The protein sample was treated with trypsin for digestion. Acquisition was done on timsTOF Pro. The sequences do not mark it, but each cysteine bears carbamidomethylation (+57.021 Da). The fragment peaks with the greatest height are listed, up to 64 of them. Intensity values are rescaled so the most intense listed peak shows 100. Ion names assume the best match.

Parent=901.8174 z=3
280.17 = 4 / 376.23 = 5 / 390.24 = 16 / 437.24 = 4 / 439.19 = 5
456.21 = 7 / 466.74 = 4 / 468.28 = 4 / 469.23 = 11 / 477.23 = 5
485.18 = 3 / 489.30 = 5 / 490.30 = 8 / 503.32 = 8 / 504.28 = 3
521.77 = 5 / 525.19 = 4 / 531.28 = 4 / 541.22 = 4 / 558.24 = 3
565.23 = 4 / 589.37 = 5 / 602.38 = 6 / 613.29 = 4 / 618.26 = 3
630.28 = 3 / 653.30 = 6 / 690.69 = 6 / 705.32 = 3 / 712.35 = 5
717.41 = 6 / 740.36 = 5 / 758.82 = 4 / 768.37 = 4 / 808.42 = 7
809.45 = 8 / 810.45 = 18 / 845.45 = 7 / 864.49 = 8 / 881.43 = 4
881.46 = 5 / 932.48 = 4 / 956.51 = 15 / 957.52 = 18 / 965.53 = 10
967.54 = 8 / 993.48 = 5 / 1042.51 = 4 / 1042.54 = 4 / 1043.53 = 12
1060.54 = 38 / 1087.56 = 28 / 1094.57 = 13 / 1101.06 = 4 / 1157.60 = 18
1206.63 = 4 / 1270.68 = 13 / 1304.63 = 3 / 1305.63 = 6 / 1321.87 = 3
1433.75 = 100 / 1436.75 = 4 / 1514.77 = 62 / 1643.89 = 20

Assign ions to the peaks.
y(12) at 1433.75, b(10) at 1060.54, y(14) at 1643.89, b(11) at 1157.60, b(3) at 390.24, y(9) at 1094.57, b(12) at 1270.68, b(10)-NH3 at 1043.53, y(8) at 965.53, y(7) at 864.49, b(4) at 503.32, b(8) at 845.45, y(6) at 717.41, y(5) at 602.38, y(3) at 376.23, y(4) at 489.30, int. TFDL at 477.23, int. PLPE at 437.24, b(9) at 932.48, b(10)-H2O at 1042.54, y(20)^2+ at 1101.06

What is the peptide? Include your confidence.
IYLIGGNNSQPLPEIETFDLITQK (secure, 99%)

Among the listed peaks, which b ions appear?
b3, b4, b8, b9, b10, b11 and b12.

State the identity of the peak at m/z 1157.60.
It is b(11) at m/z 1157.60: the first 11 residues (IYLIGGNNSQP), charge 1+.

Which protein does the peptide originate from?
Kelch repeat-containing protein (Fjoh_1953, A5FII9), residues 327 to 350.